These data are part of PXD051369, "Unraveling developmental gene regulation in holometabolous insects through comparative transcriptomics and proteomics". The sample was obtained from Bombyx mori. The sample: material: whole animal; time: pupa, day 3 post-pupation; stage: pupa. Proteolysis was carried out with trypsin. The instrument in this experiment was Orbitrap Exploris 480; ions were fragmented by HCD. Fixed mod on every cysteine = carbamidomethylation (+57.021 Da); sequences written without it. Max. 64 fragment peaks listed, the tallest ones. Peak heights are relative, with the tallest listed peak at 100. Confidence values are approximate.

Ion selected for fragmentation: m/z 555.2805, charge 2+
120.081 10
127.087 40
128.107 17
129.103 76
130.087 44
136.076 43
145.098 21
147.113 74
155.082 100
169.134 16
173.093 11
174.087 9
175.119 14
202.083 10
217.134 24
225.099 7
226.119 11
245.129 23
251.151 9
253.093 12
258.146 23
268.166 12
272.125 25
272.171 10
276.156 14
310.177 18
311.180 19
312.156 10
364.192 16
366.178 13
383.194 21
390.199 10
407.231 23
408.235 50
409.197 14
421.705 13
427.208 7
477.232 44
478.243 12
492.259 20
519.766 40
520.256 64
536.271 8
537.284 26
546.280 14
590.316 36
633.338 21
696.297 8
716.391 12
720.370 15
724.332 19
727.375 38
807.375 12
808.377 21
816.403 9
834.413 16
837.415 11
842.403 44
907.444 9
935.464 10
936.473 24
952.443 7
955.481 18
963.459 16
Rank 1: (+26.02)-AGLDHLSNEK
ID confidence: moderate
Measured neutral mass: 1108.546 Da
Matched peaks:
155.082,b2
129.103,y1-H2O
147.113,y1
520.256,b5
842.403,y7
477.232,y4
130.087,y1-NH3
127.087,a2
727.375,y6
590.316,y5
258.146,y2-H2O
383.194,b4
633.338,b6
492.259,a5
955.481,y8
963.459,b9
364.192,y6^2
834.413,b8
720.370,b7
409.197,b8-NH3^2
546.280,parent-H2O^2
276.156,y2
421.705,y7^2
366.178,int LDH
268.166,b3
478.243,y8^2
253.093,int DH
202.083,int SN
390.199,y3
935.464,a9
251.151,int HL
174.087,int SN-CO
816.403,b8-H2O
225.099,int DH-CO